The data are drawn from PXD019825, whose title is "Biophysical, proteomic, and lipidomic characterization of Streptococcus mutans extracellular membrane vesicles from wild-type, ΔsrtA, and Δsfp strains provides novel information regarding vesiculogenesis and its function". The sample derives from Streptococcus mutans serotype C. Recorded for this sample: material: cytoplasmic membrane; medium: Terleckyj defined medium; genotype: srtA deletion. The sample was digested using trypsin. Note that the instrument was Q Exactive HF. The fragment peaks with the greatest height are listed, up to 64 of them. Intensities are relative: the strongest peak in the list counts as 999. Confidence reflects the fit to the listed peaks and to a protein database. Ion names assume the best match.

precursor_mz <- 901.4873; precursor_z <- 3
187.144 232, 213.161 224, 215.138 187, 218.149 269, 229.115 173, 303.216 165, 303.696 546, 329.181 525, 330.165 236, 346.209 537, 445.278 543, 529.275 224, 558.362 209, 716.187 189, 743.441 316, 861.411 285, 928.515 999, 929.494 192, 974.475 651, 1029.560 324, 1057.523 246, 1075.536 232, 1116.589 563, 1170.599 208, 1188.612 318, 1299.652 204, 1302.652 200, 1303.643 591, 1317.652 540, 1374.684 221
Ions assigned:
m/z 218.15: y2
m/z 346.21: y3
m/z 445.28: y4
m/z 558.36: y5
m/z 743.44: y7
m/z 928.52: y9
m/z 1029.56: y10
m/z 1116.59: y11
m/z 1302.65: y13
m/z 213.16: b2
m/z 329.18: y3-NH3
m/z 1170.60: y12-NH3
m/z 1188.61: y23-NH3(2+)
m/z 187.14: TL-CO internal
m/z 215.14: TL internal
m/z 330.17: TLD internal
Candidates, best first:
  VIPDAPHETLLTLDASTGQNALVQAK, probability 0.90
PTMs: none; Calculated mass: 2701.4287 Da; Bonds covered: 10 of 25; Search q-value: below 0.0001; Order not fixed by the main ion series: V1-I2, P3-L13, D14-A15, G18-Q19, N20-A21, A25-K26